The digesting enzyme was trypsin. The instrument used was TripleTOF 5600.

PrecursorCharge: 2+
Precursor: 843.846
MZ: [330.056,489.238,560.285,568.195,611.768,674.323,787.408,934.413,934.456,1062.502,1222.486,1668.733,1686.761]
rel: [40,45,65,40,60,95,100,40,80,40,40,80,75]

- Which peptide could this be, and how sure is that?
  YDGEC[Carbamidomethyl]QM[Oxidation]INANAER - almost certain, 99%

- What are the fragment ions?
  {"y4": 489.238, "y5 +A": 560.285, "y6 +N": 674.323, "y7 +I": 787.408, "y8 +M[Oxidation]": 934.456, "y9 +Q": 1062.502, "y10^2+ +C[Carbamidomethyl]": 611.768}

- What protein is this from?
  2',3'-cyclic-nucleotide 2'-phosphodiesterase/3'-nucleotidase (cpdB, P08331), residues 507 to 520.